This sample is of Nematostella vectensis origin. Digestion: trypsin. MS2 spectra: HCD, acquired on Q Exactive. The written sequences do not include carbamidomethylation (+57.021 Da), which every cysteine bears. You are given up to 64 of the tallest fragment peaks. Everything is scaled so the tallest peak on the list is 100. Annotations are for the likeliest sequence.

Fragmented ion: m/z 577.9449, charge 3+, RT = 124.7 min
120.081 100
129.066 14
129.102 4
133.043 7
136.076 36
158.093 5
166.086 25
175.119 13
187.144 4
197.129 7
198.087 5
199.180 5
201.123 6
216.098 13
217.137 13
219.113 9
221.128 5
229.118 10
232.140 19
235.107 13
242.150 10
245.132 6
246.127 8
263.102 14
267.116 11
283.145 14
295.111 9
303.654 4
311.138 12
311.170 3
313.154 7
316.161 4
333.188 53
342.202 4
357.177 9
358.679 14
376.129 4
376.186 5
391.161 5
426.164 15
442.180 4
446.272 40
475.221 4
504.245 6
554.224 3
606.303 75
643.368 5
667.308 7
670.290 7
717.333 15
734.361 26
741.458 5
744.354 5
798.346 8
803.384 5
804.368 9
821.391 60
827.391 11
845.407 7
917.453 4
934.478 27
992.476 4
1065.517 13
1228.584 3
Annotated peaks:
Imm-F: 120.081
b2: 129.066
Imm-C(cam): 133.043
Imm-Y: 136.076
y1-NH3: 158.093
y1: 175.119
internal-SQ-H2O: 198.087
internal-LS: 201.123
internal-SQ: 216.098
internal-ML-CO: 217.137
internal-LD: 229.118
y2: 232.140
internal-DF-CO: 235.107
b3: 242.150
internal-ML: 245.132
internal-DF: 263.102
internal-YM-CO: 267.116
internal-FY-CO: 283.145
internal-YM: 295.111
y5^2: 303.654
internal-FY: 311.138
y3-NH3: 316.161
y3: 333.188
b4: 357.177
y6-H2O^2: 358.679
internal-SQC: 376.129
internal-LDF: 376.186
internal-DFY: 426.164
internal-FYM: 442.180
y4: 446.272
b5: 504.245
y5: 606.303
b6: 667.308
y6-NH3: 717.333
y6: 734.361
b7: 798.346
y7-H2O: 803.384
y7-NH3: 804.368
y7: 821.391
y8-NH3: 917.453
y8: 934.478
y9: 1065.517
y10: 1228.584
Rank 1: GALDFYMLSQCITGR
Confidence in the match: 99%
Modifications: only the fixed ones
Mass error: +0.5 ppm
Share of listed intensity explained: 84%
Cleavages seen: 13 of 14
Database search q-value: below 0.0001
Protein: Phospholipase A2-like central domain-containing protein (NEMVEDRAFT_v1g111416, A7SAU9)
Organism: Nematostella vectensis